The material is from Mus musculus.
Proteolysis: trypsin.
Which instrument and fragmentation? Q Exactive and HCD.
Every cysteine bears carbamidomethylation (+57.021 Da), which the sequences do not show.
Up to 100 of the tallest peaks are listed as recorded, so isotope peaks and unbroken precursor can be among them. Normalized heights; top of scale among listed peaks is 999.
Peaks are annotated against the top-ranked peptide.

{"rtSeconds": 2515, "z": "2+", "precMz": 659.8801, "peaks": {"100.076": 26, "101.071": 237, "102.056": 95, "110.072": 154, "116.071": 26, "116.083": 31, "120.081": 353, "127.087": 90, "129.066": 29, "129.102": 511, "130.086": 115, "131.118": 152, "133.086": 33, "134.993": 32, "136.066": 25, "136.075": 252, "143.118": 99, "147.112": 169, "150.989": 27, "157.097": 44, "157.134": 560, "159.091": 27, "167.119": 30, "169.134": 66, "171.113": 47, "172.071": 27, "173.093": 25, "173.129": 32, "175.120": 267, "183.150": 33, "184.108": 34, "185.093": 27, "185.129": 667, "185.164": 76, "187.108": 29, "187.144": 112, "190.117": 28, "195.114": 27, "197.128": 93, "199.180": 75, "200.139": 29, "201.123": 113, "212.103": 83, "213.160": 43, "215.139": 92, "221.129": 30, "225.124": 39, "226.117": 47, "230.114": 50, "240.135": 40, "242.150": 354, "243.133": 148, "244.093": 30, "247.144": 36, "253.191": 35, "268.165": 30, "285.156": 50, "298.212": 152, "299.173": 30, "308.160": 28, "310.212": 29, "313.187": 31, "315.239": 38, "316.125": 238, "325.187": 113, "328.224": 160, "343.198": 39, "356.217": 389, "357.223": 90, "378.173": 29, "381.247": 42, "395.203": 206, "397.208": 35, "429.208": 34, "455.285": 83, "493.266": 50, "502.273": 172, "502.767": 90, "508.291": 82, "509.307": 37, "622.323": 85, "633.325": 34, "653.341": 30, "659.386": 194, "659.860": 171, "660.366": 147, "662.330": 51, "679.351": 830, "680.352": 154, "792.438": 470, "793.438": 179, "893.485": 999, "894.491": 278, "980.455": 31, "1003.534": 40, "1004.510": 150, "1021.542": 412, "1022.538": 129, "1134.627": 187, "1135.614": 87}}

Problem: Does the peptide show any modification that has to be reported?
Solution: Nope.

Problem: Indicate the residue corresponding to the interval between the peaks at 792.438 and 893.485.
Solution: A residue mass of 101.048, that of threonine (T), matches the observed gap of 101.047.

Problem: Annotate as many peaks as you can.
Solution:
ion	m/z
y1	175.120
y3	395.203
y4	508.291
y6	679.351
y7	792.438
y8	893.485
y9	1021.542
y10	1134.627
b2	185.129
b3	298.212
y6-NH3	662.330
y9-H2O	1003.534
y9-NH3	1004.510
y9-H2O^2	502.273
y9-NH3^2	502.767
b2-H2O	167.119
b5-H2O	509.307
a2	157.134
int(LG-CO)	143.118
int(LG)	171.113
int(GN)	172.071
int(TL-CO)	187.144
int(TL-H2O)	197.128
int(QT-H2O)	212.103
int(TL)	215.139
int(QT)	230.114
int(LQ)	242.150
int(LGN)	285.156
int(LQT-H2O)	325.187
int(LQT)	343.198
immonium Q	101.071
immonium Y	136.075
y6 13C	680.352
y7 13C	793.438
y8 13C	894.491
y9 13C	1022.538

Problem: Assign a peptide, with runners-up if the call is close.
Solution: ALLQTLGNLGYR
Assignment confidence: high, 99%